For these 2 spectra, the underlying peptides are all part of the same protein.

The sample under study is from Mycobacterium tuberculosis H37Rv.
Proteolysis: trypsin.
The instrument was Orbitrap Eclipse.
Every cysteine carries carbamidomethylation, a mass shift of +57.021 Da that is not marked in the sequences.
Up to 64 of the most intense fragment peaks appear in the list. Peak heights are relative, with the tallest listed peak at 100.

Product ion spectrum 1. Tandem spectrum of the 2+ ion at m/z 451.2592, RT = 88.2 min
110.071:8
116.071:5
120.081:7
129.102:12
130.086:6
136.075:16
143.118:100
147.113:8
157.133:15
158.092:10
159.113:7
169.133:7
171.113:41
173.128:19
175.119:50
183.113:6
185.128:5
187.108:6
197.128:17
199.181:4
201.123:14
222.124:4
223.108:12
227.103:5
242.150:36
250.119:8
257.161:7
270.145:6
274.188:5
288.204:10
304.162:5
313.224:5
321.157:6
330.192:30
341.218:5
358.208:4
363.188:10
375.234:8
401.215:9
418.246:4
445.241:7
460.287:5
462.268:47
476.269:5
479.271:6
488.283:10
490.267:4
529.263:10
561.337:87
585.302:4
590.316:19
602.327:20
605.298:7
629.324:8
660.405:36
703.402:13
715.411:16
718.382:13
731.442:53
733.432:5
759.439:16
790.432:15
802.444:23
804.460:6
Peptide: VSLNALER
Confidence: 99%
Ions assigned: y1-NH3 = 158.092 | a2 = 159.113 | y1 = 175.119 | b2 = 187.108 | y2 = 304.162 | y6++ = 358.208 | y4 = 488.283 | y5-NH3 = 585.302 | y5 = 602.327 | y6 = 715.411 | y7 = 802.444
Probable co-eluting peptide: GLAVVSTVR (2+, m/z 451.28): b2 = 171.113 | b3 = 242.150 | y2 = 274.188 | b4 = 341.218 | y3 = 375.234 | y4 = 462.268 | y5 = 561.337 | y6 = 660.405 | y7 = 731.442

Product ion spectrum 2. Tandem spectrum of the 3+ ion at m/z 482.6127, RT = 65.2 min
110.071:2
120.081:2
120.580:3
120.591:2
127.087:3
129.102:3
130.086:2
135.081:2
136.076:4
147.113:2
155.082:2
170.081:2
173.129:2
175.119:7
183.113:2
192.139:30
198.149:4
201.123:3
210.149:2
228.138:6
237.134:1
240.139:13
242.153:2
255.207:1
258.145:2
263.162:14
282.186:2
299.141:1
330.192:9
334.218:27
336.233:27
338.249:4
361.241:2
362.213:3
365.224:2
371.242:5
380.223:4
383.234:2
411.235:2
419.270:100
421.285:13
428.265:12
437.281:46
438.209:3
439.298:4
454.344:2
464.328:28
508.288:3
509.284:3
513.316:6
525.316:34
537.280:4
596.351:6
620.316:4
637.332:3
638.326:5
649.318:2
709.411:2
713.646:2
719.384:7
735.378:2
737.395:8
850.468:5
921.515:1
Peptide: GSGVHVTVLAPGPVR
Confidence: 99%
Ions assigned: immonium H = 110.071 | y1 = 175.119 | y5++ = 263.162 | y3 = 371.242 | y4-NH3 = 411.235 | y4 = 428.265 | b5 = 438.209 | y5-NH3 = 508.288 | a6 = 509.284 | y5 = 525.316 | b6 = 537.280 | y6 = 596.351 | b7-H2O = 620.316 | b7 = 638.326 | b8-H2O = 719.384 | b8 = 737.395 | b10 = 921.515

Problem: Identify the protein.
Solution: Probable short-chain type dehydrogenase/reductase (Rv2509, I6Y9I3).

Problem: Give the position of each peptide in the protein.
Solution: GSGVHVTVLAPGPVR (177-191), VSLNALER (221-228).

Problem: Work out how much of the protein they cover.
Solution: 23 of 268 residues (9%).